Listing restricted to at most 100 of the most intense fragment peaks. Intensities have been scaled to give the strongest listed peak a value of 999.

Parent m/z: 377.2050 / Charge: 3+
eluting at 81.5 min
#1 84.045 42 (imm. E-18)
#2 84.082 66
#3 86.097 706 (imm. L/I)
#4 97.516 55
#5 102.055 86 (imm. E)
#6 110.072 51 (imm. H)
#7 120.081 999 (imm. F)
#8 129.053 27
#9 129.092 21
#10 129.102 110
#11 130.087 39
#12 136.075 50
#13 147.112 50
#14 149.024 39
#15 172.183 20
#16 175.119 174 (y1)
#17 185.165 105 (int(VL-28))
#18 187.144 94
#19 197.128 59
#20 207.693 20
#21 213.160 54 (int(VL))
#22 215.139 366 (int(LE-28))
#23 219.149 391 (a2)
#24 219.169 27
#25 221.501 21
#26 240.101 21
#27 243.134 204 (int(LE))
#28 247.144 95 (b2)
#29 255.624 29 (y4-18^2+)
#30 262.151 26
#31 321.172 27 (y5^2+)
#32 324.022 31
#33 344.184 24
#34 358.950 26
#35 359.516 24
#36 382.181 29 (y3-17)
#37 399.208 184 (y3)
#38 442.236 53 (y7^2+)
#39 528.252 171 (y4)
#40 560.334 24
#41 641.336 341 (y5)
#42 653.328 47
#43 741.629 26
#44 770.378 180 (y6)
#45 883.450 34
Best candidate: FVLELESHR
Assignment confidence: 0.99
Next best: none in contention
Modified residues: none
Chemical formula: C51H80N14O15
Theoretical neutral mass: 1128.5928 Da
Precursor error: +0.4 ppm
Neutral mass: 1128.593 Da
Order not shown by the fragments: F1-V2, S7-H8

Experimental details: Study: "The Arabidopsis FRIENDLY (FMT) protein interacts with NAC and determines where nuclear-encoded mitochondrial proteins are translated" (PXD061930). Sample from Arabidopsis thaliana. Recorded for this sample: material: seedlings; time: 8 days growth, 6 h biotin labelling; medium: liquid medium; extract: streptavidin-purified biotinylated proteins, on-bead trypsin digest. enzyme=trypsin. The instrument used was Q Exactive Plus.